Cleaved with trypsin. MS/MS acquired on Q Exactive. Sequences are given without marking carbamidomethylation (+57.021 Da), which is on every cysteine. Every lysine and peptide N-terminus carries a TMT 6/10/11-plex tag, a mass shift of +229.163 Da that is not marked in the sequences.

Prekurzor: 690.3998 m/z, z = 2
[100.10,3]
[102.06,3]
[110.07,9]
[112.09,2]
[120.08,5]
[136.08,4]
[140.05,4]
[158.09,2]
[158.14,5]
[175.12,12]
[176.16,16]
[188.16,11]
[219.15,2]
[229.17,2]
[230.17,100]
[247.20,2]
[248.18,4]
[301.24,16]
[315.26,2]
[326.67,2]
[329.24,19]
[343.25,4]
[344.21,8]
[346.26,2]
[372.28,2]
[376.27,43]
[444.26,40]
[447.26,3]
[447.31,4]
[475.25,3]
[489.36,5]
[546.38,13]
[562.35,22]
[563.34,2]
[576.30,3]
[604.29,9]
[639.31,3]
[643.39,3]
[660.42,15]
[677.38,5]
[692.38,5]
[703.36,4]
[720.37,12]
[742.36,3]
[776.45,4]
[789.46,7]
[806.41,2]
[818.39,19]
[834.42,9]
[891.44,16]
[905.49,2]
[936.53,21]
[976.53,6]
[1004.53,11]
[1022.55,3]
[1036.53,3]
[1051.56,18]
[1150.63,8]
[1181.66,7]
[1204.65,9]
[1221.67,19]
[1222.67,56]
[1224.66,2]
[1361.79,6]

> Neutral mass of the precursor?
1378.785 Da, from (m/z − 1.00728) × 2.

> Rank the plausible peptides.
* VDFENGIK, probability 0.99

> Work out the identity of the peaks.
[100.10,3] ?
[102.06,3] immonium E
[110.07,9] ?
[112.09,2] ?
[120.08,5] immonium F
[136.08,4] ?
[140.05,4] ?
[158.09,2] ?
[158.14,5] ?
[175.12,12] ?
[176.16,16] ?
[188.16,11] ?
[219.15,2] ?
[229.17,2] ?
[230.17,100] cleaved tag
[247.20,2] ?
[248.18,4] ?
[301.24,16] a1
[315.26,2] ?
[326.67,2] ?
[329.24,19] b1
[343.25,4] ?
[344.21,8] ?
[346.26,2] ?
[372.28,2] ?
[376.27,43] y1
[444.26,40] b2
[447.26,3] ?
[447.31,4] ?
[475.25,3] ?
[489.36,5] y2
[546.38,13] y3
[562.35,22] ?
[563.34,2] a3
[576.30,3] ?
[604.29,9] ?
[639.31,3] ?
[643.39,3] y4-NH3
[660.42,15] y4
[677.38,5] ?
[692.38,5] a4
[703.36,4] ?
[720.37,12] b4
[742.36,3] ?
[776.45,4] ?
[789.46,7] y5
[806.41,2] ?
[818.39,19] ?
[834.42,9] b5
[891.44,16] b6
[905.49,2] ?
[936.53,21] y6
[976.53,6] ?
[1004.53,11] b7
[1022.55,3] ?
[1036.53,3] ?
[1051.56,18] y7
[1150.63,8] ?
[1181.66,7] ?
[1204.65,9] ?
[1221.67,19] ?
[1222.67,56] ?
[1224.66,2] ?
[1361.79,6] ?

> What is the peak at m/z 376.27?
m/z 376.27 is labelled y1, which refers to the last residue (K), charge 1+.

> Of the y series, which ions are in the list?
y1, y2, y3, y4, y5, y6 and y7.

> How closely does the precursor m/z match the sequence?
The m/z calculates to 690.4004, so the error is -0.8 ppm.